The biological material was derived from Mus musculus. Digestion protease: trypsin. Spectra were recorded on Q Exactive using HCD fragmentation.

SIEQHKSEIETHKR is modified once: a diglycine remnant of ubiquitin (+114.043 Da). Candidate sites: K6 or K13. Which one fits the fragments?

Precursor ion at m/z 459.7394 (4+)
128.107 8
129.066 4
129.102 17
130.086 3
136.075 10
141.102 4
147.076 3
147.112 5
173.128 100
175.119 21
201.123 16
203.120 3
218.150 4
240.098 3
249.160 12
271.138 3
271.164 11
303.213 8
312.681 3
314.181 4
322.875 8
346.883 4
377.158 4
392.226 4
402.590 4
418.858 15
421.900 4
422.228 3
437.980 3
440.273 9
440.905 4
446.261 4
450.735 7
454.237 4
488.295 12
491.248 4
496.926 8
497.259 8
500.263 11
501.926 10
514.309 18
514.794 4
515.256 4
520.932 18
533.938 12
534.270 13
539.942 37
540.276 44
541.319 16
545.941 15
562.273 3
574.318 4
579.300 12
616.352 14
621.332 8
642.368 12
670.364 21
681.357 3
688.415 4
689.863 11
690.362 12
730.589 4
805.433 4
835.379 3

Looking at y4++ at 271.164, y4 at 541.319 and y5 at 670.364, the match is with K6, not with K13. The peptide is SIEQHK(+114.04)SEIETHKR; the site is K6.

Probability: 99%
Labelled peaks:
- a2, 173.13
- y1, 175.12
- b2, 201.12
- y4++, 271.16
- y2, 303.21
- y6++, 392.23
- y13++++, 437.98
- y3, 440.27
- y8++, 500.26
- y4, 541.32
- y12+++, 545.94
- y9++, 621.33
- y5, 670.36
- y10++, 689.86
- y10++ 13C, 690.36